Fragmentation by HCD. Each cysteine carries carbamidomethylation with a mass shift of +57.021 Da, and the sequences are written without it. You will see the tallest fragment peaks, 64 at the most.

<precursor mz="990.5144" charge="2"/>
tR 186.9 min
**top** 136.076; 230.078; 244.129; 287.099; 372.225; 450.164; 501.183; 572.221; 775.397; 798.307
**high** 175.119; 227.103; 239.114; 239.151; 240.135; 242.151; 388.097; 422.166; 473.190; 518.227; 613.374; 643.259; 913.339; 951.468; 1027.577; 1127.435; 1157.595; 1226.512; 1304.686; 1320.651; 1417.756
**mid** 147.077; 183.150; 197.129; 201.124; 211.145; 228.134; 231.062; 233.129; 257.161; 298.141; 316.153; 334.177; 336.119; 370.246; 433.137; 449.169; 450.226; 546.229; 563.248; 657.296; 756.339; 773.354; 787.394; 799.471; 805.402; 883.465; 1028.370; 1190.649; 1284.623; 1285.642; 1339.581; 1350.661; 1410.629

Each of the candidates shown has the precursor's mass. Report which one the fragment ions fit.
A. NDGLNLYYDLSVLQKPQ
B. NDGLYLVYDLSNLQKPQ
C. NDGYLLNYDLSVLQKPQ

(C)

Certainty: high, 99%
Fragment ions: 136.076 = imm(Y), 147.077 = y1, 201.124 = internal LS, 227.103 = y2-NH3, 228.134 = internal LN, 230.078 = b2, 242.151 = internal LQ, 244.129 = y2, 257.161 = internal QK, 287.099 = b3, 298.141 = internal DLS-H2O, 316.153 = internal DLS, 334.177 = internal GYL, 336.119 = internal DGY, 370.246 = internal LQK, 372.225 = y3, 422.166 = a4, 433.137 = b4-NH3, 450.164 = b4, 563.248 = b5, 613.374 = y5, 773.354 = b7-NH3, 799.471 = y7, 1027.577 = y9, 1190.649 = y10, 1304.686 = y11